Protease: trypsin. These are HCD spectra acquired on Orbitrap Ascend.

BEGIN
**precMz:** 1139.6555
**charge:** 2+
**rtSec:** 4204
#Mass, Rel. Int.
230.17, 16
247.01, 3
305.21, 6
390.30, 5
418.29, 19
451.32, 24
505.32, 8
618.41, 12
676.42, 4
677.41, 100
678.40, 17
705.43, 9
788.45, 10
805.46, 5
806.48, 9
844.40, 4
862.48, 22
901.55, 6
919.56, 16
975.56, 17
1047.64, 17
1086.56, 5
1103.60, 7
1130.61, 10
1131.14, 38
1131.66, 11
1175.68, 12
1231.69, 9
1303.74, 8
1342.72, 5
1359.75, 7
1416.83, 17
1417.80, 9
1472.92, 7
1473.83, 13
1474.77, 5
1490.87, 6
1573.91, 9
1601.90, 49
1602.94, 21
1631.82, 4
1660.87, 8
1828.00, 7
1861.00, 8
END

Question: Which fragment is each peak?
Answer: y1 (451.32); y3 (677.41); y4 (805.46); y5 (862.48); y6 (975.56); y8 (1231.69); y9 (1359.75); y11 (1573.91); y14 (1861.00); b1 (418.29); b2 (505.32); b3 (618.41); b4 (705.43); b5 (806.48); b6 (919.56); b7 (1047.64); b8 (1175.68); b9 (1303.74); b10 (1416.83); b11 (1473.83); b12 (1601.90); b14 (1828.00); y4-NH3 (788.45); y9-NH3 (1342.72); b6-H2O (901.55); a1 (390.30); p-NH3^2 (1131.14); cleaved tag (305.21)

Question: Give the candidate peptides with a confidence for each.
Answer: [TMTpro]-ISLSTLQQQLGQPEK[TMTpro] - very high

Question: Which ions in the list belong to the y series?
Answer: y1, y3, y4, y5, y6, y8, y9, y11 and y14.